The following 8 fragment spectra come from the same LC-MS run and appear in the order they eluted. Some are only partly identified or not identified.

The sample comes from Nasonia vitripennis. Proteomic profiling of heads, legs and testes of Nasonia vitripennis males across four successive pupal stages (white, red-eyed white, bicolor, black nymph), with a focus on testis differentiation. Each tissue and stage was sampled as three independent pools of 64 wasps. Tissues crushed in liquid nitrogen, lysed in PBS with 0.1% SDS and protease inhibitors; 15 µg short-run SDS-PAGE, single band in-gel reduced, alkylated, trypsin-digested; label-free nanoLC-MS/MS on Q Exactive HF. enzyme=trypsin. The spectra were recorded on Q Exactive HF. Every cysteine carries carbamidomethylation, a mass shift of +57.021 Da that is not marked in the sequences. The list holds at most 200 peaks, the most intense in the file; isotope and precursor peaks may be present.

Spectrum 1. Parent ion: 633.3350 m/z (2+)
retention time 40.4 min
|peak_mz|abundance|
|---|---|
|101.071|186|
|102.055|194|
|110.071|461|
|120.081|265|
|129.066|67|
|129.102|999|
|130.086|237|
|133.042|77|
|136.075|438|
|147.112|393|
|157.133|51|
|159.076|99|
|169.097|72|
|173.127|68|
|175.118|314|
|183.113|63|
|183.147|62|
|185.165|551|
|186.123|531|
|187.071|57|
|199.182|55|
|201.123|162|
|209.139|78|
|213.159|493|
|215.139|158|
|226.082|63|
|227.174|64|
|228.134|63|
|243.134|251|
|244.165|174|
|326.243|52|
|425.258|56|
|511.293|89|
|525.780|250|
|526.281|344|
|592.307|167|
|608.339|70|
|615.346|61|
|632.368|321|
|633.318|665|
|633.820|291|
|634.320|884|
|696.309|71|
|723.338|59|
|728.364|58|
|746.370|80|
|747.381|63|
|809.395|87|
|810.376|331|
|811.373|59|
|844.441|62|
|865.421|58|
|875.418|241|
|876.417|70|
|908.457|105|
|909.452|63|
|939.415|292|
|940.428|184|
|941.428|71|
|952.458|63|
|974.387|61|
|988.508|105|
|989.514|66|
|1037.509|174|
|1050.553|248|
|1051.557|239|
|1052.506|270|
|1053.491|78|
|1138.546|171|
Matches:
  VLIESSINSM(+15.99)R picked at isotope +1 (0.99)
Monoisotopic mass: 1263.6493 Da
Residues whose order the peaks leave open: V1-L2, S6-M10
What each peak is: 185.165: a2+, 213.159: b2+, 810.376: y7+, 175.118: y1+, 939.415: y8+, 1052.506: y9+, 875.418: y8-CH4SO+, 102.055: E immonium, 988.508: y9-CH4SO+, 876.417: y8-CH4SO+ M+1, 989.514: y9-CH4SO+ M+1, 811.373: y7+ M+1, 723.338: y6+, 326.243: b3+

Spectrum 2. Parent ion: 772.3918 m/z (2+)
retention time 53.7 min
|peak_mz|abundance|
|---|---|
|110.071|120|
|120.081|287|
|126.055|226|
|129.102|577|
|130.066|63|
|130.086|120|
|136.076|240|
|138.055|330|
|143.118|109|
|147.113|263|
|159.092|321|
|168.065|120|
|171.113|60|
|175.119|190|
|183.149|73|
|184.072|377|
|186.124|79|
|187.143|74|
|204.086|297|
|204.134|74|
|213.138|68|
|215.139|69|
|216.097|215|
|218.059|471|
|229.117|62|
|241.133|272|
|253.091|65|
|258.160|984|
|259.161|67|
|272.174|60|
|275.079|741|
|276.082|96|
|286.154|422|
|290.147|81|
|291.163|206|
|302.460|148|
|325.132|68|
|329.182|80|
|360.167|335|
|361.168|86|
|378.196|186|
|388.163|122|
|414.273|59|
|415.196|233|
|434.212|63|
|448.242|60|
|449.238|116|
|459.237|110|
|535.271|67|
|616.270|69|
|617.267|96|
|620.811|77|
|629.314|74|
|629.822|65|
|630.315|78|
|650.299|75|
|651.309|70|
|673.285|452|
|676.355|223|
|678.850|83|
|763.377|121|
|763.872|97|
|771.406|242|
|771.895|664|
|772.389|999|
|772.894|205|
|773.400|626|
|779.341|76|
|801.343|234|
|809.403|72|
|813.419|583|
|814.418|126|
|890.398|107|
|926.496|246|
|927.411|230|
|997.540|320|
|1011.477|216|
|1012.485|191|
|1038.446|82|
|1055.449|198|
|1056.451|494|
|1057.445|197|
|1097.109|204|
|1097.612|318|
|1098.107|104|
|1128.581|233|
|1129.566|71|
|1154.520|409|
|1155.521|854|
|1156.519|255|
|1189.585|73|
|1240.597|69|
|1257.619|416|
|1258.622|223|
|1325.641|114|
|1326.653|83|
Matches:
  WVEMAIHNIASSGK picked at isotope +1 (0.99)
Monoisotopic mass: 1541.7660 Da
Organism: Nasonia vitripennis
Residues whose order the peaks leave open: N8-I9
What each peak is: 258.160: a2+, 813.419: y8+, 129.102: y1-H2O+, 286.154: b2+, 1257.619: y12+, 159.092: W immonium, 997.540: y10+, 147.113: y1+, 926.496: y9+, 1128.581: y11+, 415.196: b3+, 676.355: y7+, 1258.622: y12+ M+1, 291.163: y3+, 378.196: y4+, 814.418: y8+ M+1, 763.377: precursor-NH3++, 130.086: y1-NH3+, 110.071: H immonium, 449.238: y5+, 763.872: precursor-NH3++ M+1, 617.267: b5+, 678.850: y13++, 186.124: y2-H2O+, 620.811: y12-NH3++, 629.314: y12++, 204.134: y2+, 1240.597: y12-NH3+, 259.161: a2+ M+1, 629.822: y12++ M+1, 434.212: b7++

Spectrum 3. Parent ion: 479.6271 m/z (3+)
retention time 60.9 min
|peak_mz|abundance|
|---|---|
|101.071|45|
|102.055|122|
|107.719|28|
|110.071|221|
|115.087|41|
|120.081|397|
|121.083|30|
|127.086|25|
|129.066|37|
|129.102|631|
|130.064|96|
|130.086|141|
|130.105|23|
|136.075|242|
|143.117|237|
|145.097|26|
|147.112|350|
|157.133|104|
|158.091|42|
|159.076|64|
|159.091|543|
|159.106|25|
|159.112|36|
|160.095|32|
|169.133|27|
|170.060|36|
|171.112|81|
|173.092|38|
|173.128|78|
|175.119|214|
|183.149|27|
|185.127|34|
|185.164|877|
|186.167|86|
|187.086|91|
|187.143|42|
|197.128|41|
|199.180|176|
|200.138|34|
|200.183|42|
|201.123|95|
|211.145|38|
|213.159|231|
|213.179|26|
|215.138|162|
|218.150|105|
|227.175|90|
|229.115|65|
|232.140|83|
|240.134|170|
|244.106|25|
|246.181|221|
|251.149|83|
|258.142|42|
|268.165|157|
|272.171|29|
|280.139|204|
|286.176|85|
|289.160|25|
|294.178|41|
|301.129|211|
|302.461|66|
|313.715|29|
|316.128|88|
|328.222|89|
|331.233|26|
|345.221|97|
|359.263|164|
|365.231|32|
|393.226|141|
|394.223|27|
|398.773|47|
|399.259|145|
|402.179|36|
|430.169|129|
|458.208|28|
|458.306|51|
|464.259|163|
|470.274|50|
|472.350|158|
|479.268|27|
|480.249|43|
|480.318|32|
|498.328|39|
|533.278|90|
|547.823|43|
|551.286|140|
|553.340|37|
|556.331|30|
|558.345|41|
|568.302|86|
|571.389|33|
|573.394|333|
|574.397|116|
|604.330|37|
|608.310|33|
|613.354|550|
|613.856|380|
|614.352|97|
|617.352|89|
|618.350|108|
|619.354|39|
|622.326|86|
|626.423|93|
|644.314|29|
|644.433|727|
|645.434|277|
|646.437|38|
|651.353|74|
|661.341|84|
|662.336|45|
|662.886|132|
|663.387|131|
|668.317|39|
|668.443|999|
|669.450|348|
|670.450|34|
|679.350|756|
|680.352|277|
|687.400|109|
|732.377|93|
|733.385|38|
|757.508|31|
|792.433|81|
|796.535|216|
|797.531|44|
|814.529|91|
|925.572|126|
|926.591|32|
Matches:
  AAHLASAGIATLLVK picked at isotope +1 (0.99)
Monoisotopic mass: 1434.8558 Da
Residues whose order the peaks leave open: A1-H3
What each peak is: 679.350: b8+, 644.433: y6+, 129.102: y1-H2O+, 147.112: y1+, 573.394: y5+, 645.434: y6+ M+1, 680.352: b8+ M+1, 246.181: y2+, 110.071: H immonium, 796.535: y8-H2O+, 280.139: b3+, 359.263: y3+, 464.259: b5+, 472.350: y4+, 268.165: IAT-H2O internal, 399.259: y8-NH3++, 393.226: b4+, 130.086: y1-NH3+, 551.286: b6+, 574.397: y5+ M+1, 626.423: y6-H2O+, 814.529: y8+, 533.278: b6-H2O+, 328.222: TLL internal, 622.326: b7+, 286.176: IAT internal, 661.341: b8-H2O+, 792.433: b9+, 651.353: a8+, 797.531: y8-H2O+ M+1, 115.087: a2+, 646.437: y6+ M+2, 365.231: a4+, 757.508: y7+, 313.715: y6-H2O++, 130.105: y1-H2O+ M+1

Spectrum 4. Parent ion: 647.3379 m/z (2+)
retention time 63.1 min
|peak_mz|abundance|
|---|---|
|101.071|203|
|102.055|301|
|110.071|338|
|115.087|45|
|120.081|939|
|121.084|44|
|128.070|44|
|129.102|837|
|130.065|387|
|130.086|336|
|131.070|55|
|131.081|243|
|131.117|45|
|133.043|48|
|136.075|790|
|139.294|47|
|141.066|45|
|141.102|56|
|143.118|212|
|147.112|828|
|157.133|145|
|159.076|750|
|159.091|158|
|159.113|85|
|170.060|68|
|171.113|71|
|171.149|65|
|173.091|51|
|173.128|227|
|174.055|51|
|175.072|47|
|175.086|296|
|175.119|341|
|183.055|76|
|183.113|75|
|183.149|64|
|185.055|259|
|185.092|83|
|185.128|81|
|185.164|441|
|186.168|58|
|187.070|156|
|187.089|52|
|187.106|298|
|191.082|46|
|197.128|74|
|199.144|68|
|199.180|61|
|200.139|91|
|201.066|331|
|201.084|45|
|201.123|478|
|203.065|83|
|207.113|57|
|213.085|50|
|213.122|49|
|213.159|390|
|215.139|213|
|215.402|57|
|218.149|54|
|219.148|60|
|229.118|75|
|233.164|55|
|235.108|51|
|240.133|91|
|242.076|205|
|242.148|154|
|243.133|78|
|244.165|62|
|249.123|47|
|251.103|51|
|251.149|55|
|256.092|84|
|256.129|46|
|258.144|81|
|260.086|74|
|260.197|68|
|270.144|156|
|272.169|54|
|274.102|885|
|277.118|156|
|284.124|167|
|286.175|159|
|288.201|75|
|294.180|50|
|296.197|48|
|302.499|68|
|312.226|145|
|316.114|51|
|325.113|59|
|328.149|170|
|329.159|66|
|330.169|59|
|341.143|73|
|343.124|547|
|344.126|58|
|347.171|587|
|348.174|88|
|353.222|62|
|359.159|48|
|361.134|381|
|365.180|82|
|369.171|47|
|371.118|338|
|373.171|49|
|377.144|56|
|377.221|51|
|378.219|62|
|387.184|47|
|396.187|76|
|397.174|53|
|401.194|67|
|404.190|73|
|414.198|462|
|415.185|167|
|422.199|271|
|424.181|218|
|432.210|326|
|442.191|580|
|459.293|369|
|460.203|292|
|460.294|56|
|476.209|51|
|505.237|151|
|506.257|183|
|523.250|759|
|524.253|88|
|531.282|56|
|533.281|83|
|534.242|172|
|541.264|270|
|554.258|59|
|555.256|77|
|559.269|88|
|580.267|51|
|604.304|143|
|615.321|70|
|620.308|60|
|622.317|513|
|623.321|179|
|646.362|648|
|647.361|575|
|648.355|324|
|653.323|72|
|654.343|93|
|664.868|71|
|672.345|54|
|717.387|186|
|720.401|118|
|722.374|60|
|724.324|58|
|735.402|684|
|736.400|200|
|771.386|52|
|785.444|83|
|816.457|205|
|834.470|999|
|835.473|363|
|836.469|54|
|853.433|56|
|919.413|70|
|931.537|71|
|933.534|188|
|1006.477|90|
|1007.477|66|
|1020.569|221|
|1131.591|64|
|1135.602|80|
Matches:
  TGDSVVIVTGW(+31.99)K (0.90)
Monoisotopic mass: 1292.6612 Da
Precursor mass error: +0.0 ppm
Residues whose order the peaks leave open: T1-G2
What each peak is: 834.470: y7+, 274.102: b3+, 129.102: y1-H2O+, 147.112: y1+, 523.250: y4+, 159.076: b2+, 735.402: y6+, 347.171: y2-H2O+, 442.191: b5-H2O+, 343.124: b4-H2O+, 622.317: y5+, 201.123: VT internal, 185.164: VI-CO internal, 213.159: VI internal, 361.134: b4+, 835.473: y7+ M+1, 130.086: y1-NH3+, 432.210: a5+, 187.106: SV internal, 460.203: b5+, 422.199: y3+, 541.264: b6-H2O+, 185.055: DS-H2O internal, 131.081: a2+, 173.128: VT-CO internal, 1020.569: y9+, 816.457: y7-H2O+, 242.076: GDS-H2O internal, 736.400: y6+ M+1, 933.534: y8+, 717.387: y6-H2O+, 623.321: y5+ M+1, 286.175: SVV internal, 159.091: W immonium, 505.237: y4-H2O+, 312.226: VVI internal, 604.304: y5-H2O+, 654.343: b7-H2O+, 240.133: VTG-H2O internal, 348.174: y2-H2O+ M+1, 559.269: b6+, 524.253: y4+ M+1, 159.113: SV-CO internal, 256.092: b3-H2O+, 203.065: DS internal, 365.180: y2+, 258.144: VTG internal, 1135.602: y10+, 183.113: VT-H2O internal, 260.086: GDS internal, 404.190: y3-H2O+, 199.144: VV internal, 171.149: VV-CO internal, 186.168: VI-CO internal M+1, 344.126: b4-H2O+ M+1, 377.144: TGW(+31.99) internal, 836.469: y7+ M+2, 476.209: VTGW(+31.99) internal, 175.072: DS-CO internal, 141.066: b2-H2O+

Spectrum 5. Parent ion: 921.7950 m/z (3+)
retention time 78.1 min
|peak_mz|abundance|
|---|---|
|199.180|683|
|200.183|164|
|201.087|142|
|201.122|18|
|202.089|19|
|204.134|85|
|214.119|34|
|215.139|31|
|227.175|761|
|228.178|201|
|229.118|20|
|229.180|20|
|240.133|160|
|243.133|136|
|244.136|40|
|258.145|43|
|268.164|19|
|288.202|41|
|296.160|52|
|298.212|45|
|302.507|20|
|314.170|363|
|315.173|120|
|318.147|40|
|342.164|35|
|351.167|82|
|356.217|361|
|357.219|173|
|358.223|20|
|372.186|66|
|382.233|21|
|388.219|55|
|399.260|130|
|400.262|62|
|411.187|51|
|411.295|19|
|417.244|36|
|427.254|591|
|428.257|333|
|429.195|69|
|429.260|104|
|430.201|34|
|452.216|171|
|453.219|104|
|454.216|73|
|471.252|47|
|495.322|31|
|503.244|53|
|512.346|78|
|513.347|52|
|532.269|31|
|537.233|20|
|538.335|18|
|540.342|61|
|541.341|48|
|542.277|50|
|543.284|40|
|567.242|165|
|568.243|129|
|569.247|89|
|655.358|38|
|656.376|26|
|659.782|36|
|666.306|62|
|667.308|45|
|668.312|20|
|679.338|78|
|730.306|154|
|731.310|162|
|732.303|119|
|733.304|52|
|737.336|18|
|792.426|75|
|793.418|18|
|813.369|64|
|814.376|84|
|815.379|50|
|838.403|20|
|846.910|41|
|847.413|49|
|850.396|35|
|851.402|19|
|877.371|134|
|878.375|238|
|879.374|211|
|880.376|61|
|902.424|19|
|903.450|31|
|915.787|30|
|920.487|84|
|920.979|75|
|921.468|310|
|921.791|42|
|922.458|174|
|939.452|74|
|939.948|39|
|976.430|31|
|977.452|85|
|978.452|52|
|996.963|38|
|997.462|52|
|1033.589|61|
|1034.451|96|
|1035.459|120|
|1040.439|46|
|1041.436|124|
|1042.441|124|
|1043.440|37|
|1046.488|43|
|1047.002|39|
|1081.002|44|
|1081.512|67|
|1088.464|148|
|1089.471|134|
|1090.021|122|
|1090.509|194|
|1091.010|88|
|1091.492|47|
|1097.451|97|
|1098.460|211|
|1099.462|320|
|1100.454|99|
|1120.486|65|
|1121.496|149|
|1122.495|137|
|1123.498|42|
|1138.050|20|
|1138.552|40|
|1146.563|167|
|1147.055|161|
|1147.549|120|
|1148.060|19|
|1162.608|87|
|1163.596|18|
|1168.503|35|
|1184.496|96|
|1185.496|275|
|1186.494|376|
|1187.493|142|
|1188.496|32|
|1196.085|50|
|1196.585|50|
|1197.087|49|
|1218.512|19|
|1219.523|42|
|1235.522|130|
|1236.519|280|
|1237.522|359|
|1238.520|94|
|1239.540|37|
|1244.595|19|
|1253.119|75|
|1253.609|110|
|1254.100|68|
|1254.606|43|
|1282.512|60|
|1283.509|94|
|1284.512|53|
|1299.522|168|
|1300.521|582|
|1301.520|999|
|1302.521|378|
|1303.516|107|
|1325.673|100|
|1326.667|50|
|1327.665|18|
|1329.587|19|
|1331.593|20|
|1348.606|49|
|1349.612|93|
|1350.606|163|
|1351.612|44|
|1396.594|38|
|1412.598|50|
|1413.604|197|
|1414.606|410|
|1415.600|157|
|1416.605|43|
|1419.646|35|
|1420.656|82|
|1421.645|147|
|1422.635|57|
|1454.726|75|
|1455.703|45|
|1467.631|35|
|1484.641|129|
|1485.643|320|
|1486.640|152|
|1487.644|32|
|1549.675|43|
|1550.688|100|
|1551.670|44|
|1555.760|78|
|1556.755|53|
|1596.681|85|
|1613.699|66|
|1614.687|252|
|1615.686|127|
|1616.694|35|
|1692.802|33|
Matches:
  EKNVLSVDGQHTEYEIQLFDELR picked at isotope +1 (0.90)
Monoisotopic mass: 2761.3559 Da
Residues whose order the peaks leave open: E1-K2, G9-Q10, E15-Q17, L22-R23
What each peak is: 1146.563: y19++, 240.133: b2-H2O+, 1090.021: y18++, 1325.673: y10+, 1162.608: y9+, 977.452: b17-NH3++, 1420.656: b13-NH3+, 1555.760: y12+, 679.338: y5+, 792.426: y6+, 1253.119: y21++, 1454.726: y11+, 939.452: y15++, 1081.512: y18-NH3++, 372.186: b3+, 1556.755: y12+ M+1, 997.462: y16++ M+1, 1196.585: y20++ M+1, 1326.667: y10+ M+1, 1196.085: y20++, 1197.087: y20++ M+2, 847.413: y13++ M+1, 471.252: b4+, 1081.002: y18-H2O++, 258.145: b2+, 1046.488: y17++, 288.202: y2+, 846.910: y13++, 1138.552: y19-NH3++ M+1, 939.948: y15++ M+1, 996.963: y16++, 417.244: y3+, 1692.802: y13+, 903.450: y7-NH3+, 532.269: y4+, 915.787: precursor-NH3+++, 1138.050: y19-NH3++, 838.403: y13-NH3++, 1244.595: y21-NH3++, 902.424: y14-NH3++, 1327.665: y10+ M+2

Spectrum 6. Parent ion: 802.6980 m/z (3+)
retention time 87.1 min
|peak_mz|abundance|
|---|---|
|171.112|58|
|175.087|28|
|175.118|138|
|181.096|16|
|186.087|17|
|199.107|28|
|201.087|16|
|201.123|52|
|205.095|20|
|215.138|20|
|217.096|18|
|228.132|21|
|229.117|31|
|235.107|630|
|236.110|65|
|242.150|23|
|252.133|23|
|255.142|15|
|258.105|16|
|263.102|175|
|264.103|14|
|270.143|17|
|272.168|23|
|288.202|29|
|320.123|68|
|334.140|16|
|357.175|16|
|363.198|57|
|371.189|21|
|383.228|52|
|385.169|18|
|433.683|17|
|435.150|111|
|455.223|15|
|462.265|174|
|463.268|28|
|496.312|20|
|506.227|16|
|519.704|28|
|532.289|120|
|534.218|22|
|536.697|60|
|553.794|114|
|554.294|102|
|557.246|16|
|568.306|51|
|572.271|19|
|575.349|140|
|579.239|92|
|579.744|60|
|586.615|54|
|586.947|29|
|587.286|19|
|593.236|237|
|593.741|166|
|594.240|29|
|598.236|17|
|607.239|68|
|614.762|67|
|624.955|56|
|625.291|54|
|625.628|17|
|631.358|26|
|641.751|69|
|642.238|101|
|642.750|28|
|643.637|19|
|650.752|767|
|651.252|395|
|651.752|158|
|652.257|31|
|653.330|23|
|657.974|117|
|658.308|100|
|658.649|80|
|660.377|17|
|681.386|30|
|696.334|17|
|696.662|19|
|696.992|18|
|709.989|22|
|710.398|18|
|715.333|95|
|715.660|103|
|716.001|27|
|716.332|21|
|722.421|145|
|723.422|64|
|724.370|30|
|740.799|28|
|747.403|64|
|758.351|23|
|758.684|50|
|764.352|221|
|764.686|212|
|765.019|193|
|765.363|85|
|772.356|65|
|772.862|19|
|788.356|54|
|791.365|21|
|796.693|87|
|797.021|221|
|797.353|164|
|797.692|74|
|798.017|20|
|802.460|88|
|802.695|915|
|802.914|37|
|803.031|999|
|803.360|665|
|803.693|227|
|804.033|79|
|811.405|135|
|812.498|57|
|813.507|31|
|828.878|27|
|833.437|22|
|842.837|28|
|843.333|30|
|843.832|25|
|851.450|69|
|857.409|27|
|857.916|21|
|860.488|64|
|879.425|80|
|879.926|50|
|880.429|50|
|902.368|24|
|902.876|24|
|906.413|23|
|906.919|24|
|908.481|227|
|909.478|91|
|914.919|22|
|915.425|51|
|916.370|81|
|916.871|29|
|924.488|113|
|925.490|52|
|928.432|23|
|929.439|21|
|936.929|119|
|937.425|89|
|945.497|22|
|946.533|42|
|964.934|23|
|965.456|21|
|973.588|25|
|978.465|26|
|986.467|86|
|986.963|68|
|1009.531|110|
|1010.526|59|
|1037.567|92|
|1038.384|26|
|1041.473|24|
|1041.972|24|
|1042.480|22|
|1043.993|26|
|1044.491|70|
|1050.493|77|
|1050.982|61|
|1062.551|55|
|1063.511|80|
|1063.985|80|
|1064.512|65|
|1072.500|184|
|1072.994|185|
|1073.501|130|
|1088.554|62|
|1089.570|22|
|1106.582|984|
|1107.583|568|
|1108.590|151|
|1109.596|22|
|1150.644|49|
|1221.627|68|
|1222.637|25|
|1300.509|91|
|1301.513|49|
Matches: unidentified

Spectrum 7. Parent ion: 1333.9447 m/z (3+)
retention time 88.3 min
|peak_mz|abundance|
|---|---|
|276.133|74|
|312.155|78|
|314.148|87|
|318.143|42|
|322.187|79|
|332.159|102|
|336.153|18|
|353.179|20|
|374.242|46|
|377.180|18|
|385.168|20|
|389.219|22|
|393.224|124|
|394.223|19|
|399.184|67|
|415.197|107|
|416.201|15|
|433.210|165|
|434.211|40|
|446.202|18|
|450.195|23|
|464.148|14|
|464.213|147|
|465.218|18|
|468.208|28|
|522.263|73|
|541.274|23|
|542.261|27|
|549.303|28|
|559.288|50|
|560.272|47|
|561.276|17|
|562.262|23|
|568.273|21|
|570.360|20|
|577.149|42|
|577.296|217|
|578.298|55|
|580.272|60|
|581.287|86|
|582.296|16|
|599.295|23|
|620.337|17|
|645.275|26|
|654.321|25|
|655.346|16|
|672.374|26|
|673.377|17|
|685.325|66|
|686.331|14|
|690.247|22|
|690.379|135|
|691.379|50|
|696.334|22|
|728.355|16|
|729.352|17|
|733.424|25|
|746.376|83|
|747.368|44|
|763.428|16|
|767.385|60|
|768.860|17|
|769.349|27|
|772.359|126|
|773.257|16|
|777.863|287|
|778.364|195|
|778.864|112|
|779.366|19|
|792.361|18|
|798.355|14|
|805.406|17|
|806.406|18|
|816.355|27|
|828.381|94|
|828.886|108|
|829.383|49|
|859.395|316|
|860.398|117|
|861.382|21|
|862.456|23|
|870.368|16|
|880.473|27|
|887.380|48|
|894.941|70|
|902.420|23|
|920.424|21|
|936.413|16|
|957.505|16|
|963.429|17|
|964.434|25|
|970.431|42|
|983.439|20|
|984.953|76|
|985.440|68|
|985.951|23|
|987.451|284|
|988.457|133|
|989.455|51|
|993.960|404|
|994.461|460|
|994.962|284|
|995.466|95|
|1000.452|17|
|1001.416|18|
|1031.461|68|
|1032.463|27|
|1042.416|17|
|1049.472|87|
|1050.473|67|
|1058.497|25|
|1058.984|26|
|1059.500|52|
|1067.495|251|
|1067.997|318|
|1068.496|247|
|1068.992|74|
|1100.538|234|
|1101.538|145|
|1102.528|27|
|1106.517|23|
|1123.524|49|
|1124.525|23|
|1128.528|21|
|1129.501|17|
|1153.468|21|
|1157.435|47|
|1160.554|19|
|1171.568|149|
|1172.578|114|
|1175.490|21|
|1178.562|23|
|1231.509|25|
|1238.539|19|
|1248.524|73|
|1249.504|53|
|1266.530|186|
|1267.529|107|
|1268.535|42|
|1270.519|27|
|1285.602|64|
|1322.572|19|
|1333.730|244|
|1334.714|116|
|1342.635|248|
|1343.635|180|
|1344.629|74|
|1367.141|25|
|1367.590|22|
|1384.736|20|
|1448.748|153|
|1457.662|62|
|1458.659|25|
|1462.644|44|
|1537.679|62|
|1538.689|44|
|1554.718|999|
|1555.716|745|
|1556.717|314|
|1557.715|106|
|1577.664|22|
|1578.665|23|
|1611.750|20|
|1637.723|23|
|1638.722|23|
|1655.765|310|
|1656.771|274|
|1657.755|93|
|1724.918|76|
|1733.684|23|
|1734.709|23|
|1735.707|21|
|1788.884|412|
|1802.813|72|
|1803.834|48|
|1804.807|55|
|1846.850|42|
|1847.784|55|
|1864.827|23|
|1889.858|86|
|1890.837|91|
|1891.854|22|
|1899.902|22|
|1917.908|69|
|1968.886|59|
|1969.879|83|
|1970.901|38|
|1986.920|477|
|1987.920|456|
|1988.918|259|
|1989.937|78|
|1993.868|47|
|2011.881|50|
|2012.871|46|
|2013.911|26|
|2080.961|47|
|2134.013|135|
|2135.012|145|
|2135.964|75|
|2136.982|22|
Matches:
  STFQIIDDEGCPVDSSIFPSFTPDGNALQSSYEAFR picked at isotope +2 (0.99)
Monoisotopic mass: 3996.8000 Da
Residues whose order the peaks leave open: S1-F3, G10-C11, P12-V13, S15-I17, F35-R36
What each peak is: 1554.718: y14+, 1555.716: y14+ M+1, 1986.920: y18+, 994.461: y18++ M+1, 1987.920: y18+ M+1, 993.960: y18++, 1067.997: y19++ M+1, 859.395: y7+, 1556.717: y14+ M+2, 1655.765: y15+, 777.863: y14++, 994.962: y18++ M+2, 987.451: y8+, 1656.771: y15+ M+1, 1988.918: y18+ M+2, 1067.495: y19++, 1342.635: y12+, 1068.496: y19++ M+2, 1100.538: y9+, 577.296: b5+, 778.364: y14++ M+1, 1266.530: b11+, 1343.635: y12+ M+1, 433.210: PSFT internal, 1171.568: y10+, 464.213: b4+, 1101.538: y9+ M+1, 2135.012: y19+ M+1, 690.379: b6+, 2134.013: y19+, 988.457: y8+ M+1, 772.359: y6+, 393.224: y3+, 860.398: y7+ M+1, 1172.578: y10+ M+1, 778.864: y14++ M+2, 828.886: y15++ M+1, 1267.529: b11+ M+1, 1557.715: y14+ M+3, 332.159: FPS internal, 995.466: y18++ M+3, 828.381: y15++, 314.148: FPS-H2O internal, 1049.472: b9+, 1889.858: y17+, 1969.879: y18-NH3+, 322.187: y2+, 1989.937: y18+ M+3, 312.155: PVD internal, 984.953: y18-H2O++, 1068.992: y19++ M+3, 1344.629: y12+ M+2, 276.133: FQ internal, 1248.524: b11-H2O+, 522.263: y4+, 1802.813: y16+, 1031.461: b9-H2O+, 985.440: y18-NH3++, 1050.473: b9+ M+1, 399.184: PVDS internal, 685.325: y5+, 1285.602: y11+, 1537.679: y14-NH3+, 1457.662: y13+, 1968.886: y18-H2O+, 1847.784: b17-NH3+, 578.298: b5+ M+1, 1249.504: b11-NH3+, 989.455: y8+ M+2, 559.288: b5-H2O+, 691.379: b6+ M+1, 2011.881: b18+, 829.383: y15++ M+2, 1993.868: b18-H2O+, 560.272: b5-NH3+, 2012.871: b18+ M+1, 1538.689: y14-NH3+ M+1, 1462.644: b13+, 970.431: y8-NH3+, 318.143: b3-H2O+, 1268.535: b11+ M+2, 434.211: PSFT internal M+1, 549.303: a5+, 1032.463: b9-H2O+ M+1, 769.349: y14-NH3++, 542.261: y9-NH3++, 672.374: b6-H2O+, 1058.984: y19-NH3++, 1458.659: y13+ M+1, 1058.497: y19-H2O++, 1864.827: b17+, 1734.709: b16-NH3+, 985.951: y18-NH3++ M+1, 1578.665: b14+ M+1, 902.420: b8-H2O+, 1577.664: b14+, 389.219: FQI internal, 920.424: b8+, 1735.707: b16-NH3+ M+1, 568.273: PDGNAL internal, 1238.539: a11+, 394.223: y3+ M+1, 779.366: y14++ M+3, 446.202: b4-H2O+, 336.153: b3+, 377.180: TFQ internal, 465.218: b4+ M+1, 806.406: b7+ M+1, 561.276: b5-NH3+ M+1, 805.406: b7+, 673.377: b6-H2O+ M+1, 768.860: y14-H2O++, 686.331: y5+ M+1

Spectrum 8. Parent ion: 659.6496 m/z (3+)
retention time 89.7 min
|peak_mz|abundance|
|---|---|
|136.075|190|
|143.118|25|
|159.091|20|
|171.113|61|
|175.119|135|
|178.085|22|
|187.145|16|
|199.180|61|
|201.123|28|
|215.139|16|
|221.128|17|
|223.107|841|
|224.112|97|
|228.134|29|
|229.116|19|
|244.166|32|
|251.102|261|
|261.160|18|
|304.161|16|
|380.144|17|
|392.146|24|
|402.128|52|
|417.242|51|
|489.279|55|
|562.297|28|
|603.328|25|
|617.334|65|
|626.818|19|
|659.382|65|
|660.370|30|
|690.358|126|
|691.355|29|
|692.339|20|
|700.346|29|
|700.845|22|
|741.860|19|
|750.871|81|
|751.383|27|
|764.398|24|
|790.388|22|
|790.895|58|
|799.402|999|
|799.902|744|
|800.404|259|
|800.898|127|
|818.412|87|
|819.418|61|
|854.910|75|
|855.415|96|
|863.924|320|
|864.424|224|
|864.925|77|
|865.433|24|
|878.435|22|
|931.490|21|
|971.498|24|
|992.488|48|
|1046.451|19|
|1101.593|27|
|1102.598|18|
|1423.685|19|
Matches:
  SYEPTFEGLIQSWIER + a sodium ion in place of a proton (+21.982 Da) (site open) (0.90)
Organism: Nasonia vitripennis
What each peak is: 799.402: y13++, 223.107: a2+, 799.902: y13++ M+1, 863.924: y14++, 251.102: b2+, 800.404: y13++ M+2, 864.424: y14++ M+1, 136.075: Y immonium, 175.119: y1+, 800.898: y13++ M+3, 690.358: y5+, 224.112: a2+ M+1, 855.415: y14-NH3++, 818.412: y6+, 750.871: y12++, 864.925: y14++ M+2, 854.910: y14-H2O++, 171.113: GL internal, 819.418: y6+ M+1, 790.895: y13-NH3++, 417.242: y3+, 700.346: y11++, 691.355: y5+ M+1, 1101.593: y9+, 143.118: GL-CO internal, 603.328: y4+, 865.433: y14++ M+3, 700.845: y11++ M+1, 790.388: y13-H2O++, 931.490: y7+, 159.091: W immonium, 741.860: y12-H2O++, 626.818: y10++, 1046.451: b9+, 1102.598: y9+ M+1, 380.144: b3+, 304.161: y2+